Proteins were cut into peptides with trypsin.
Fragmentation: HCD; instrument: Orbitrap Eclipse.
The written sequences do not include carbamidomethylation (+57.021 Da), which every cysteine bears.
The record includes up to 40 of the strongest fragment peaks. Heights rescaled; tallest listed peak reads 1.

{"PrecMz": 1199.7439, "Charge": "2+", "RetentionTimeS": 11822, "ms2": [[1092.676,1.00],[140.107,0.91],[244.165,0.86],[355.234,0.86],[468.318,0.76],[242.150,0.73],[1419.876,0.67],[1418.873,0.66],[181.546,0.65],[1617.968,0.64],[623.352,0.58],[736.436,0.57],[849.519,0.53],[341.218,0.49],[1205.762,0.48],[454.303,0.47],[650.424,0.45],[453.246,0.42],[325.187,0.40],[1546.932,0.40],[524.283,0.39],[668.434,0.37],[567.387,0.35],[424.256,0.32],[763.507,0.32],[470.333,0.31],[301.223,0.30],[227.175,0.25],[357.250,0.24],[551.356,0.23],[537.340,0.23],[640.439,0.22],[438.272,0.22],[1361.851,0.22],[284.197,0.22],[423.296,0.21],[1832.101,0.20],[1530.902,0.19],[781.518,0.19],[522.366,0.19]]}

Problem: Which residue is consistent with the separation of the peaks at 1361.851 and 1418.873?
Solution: For a gap of 57.022, the match is glycine (G), with residue mass 57.021.

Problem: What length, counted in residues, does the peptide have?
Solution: It has 23 residues.

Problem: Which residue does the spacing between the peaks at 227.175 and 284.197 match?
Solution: The difference is 57.022, which corresponds to glycine (G), residue mass 57.021.

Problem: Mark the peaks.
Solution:
244.165 → y(2) +PK
357.250 → y(3) +L
470.333 → y(4) +L
640.439 → y(6) +AV
1092.676 → y(10)
1205.762 → y(11) +L
1361.851 → y(13) +GV
1418.873 → y(14) +G
1546.932 → y(15) +Q
1617.968 → y(16) +A
1832.101 → y(18) +TI
227.175 → b(2) +LL
284.197 → b(3) +G
468.318 → b(4) +K(+56.03)
567.387 → b(5) +V
668.434 → b(6) +T
781.518 → b(7) +I
650.424 → b(6)-H2O
763.507 → b(7)-H2O
242.150 → internal GK(+56.03)
325.187 → internal LPN
341.218 → internal GK(+56.03)V
355.234 → internal LGK(+56.03)
423.296 → internal VLLP
424.256 → internal VLPN
438.272 → internal LPNI
453.246 → internal PNIQ
454.303 → internal LGK(+56.03)V
524.283 → internal PNIQA
623.352 → internal PNIQAV
1419.876 → y(14) M+1

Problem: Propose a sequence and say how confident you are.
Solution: LLGK(+56.03)VTIAQGGVLPNIQAVLLPK
Posterior probability: 0.90

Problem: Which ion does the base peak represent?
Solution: The identity of the m/z 1092.676 peak is y(10): the last 10 residues (PNIQAVLLPK), charge 1+.

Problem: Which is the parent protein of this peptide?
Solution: Histone H2A type 1-D (H2AC7, P20671, Homo sapiens), residues 97 to 119 (not unique: other genes encoding it, 6).

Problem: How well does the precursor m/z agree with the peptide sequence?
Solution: That is an error of +0.4 ppm, since the calculated m/z is 1199.7434.

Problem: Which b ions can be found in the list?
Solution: b2, b3, b4, b5, b6 and b7.